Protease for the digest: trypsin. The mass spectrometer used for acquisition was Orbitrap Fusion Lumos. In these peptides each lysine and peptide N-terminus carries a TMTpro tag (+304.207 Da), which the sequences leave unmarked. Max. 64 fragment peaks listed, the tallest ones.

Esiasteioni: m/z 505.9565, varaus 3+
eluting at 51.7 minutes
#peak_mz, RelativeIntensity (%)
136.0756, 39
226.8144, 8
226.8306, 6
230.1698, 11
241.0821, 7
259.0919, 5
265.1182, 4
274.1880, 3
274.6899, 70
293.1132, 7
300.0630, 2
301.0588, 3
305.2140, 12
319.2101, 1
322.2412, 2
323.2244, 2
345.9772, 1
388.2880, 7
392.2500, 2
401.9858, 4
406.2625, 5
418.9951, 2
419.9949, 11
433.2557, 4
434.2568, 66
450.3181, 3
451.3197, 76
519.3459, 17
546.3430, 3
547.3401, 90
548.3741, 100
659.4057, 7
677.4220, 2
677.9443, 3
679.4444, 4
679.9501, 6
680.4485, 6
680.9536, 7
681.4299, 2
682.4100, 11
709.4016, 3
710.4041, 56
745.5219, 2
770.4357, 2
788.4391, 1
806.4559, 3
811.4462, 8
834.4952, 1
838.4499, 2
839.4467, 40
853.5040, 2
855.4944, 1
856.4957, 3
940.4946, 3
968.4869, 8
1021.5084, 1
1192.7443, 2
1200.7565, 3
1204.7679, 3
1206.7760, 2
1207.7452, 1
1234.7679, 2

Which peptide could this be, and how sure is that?
EIYEEPK
Probability correct: 0.99
Other candidates: n/a

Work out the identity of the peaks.
imm Y = 136.0756; int(EE-H2O) = 241.0821; int(EE) = 259.0919; int(YE-CO) = 265.1182; y2^2 = 274.6899; int(YE) = 293.1132; whole tag = 305.2140; a1 = 406.2625; b1 = 434.2568; y1 = 451.3197; a2 = 519.3459; b2 = 547.3401; y2 = 548.3741; y3-H2O = 659.4057; a3 = 682.4100; b3 = 710.4041; y4 = 806.4559; a4 = 811.4462; b4 = 839.4467; a5 = 940.4946; b5 = 968.4869